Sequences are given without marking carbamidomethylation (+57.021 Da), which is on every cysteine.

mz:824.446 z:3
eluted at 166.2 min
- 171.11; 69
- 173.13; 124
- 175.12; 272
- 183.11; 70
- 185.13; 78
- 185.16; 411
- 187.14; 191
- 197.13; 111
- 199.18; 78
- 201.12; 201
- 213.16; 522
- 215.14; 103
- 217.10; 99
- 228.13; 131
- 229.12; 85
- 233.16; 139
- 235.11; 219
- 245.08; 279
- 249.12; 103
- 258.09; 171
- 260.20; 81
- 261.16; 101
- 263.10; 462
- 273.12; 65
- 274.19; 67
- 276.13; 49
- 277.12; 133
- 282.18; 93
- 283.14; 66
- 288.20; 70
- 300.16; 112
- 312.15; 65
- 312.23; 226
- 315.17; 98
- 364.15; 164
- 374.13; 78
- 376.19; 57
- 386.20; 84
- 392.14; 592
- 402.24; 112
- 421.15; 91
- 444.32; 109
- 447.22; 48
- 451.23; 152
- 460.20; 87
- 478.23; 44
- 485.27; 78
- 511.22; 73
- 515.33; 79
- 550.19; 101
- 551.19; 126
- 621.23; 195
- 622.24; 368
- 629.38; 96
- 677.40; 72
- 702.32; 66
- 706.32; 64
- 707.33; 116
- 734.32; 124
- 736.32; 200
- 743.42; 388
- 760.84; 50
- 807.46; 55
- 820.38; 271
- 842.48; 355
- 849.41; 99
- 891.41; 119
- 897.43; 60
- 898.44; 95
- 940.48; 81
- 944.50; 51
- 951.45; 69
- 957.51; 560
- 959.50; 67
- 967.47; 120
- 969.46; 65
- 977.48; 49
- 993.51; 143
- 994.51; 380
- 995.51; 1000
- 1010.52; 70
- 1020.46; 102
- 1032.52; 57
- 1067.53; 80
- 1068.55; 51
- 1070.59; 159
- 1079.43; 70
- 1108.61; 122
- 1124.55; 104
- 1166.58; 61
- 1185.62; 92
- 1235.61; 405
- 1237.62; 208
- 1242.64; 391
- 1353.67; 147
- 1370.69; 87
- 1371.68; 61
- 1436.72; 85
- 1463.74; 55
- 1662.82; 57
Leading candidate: VIVIASNLYQQGDIDVNNLNLR
Estimated confidence: firm
Modifications: none; Intensity explained: 29%; Backbone bonds with an ion: 14 of 21; Measured neutral mass: 2470.316 Da; Stretches of unproven order: V1-I2, I4-Q10
Fragment ions: y1 = 175.12, a2 = 185.16, b2 = 213.16, internal-ASN = 273.12, y2 = 288.20, b3 = 312.23, internal-SNL = 315.17, internal-IASN = 386.20, y3 = 402.24, internal-SNLY = 478.23, y4 = 515.33, y5 = 629.38, y6 = 743.42, y7 = 842.48, y8-NH3 = 940.48, y8 = 957.51, y9 = 1070.59, y10 = 1185.62, y11 = 1242.64, y12-NH3 = 1353.67, y12 = 1370.69

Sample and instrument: Sample origin: Schistosoma mansoni. Sample details: material: male posterior third (back end); time: adult, 45 days after mouse infection; sex: male. Protease: trypsin.